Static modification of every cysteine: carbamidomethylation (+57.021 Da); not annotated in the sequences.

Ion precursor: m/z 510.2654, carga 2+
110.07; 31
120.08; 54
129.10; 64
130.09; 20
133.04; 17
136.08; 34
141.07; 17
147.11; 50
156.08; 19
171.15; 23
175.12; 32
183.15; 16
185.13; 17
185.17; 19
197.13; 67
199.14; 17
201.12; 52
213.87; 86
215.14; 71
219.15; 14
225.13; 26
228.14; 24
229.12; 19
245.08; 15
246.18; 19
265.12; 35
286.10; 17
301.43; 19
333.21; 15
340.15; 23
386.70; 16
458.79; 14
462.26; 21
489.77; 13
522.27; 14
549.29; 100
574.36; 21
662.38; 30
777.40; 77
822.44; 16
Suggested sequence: ELDLSESVK (confidence 99%)
Precursor mass error: -2.0 ppm | Intensity explained: 41% | From protein: Putative lipid scramblase CLPTM1 (clptm1, Q6DEL2) | Neutral mass: 1018.516 Da | Residues whose order the peaks leave open: E1-L2
Annotation:
- y1, 147.11
- y2, 246.18
- y3, 333.21
- y4, 462.26
- y5, 549.29
- y6, 662.38
- y7, 777.40
- y1-H2O, 129.10
- y1-NH3, 130.09
- b2-H2O, 225.13
- b3-H2O, 340.15
- a2, 215.14

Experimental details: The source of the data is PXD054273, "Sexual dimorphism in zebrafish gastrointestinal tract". Sample organism: Danio rerio. Enzyme used for proteolysis: trypsin. Instrument = Q Exactive HF; fragmentation = HCD.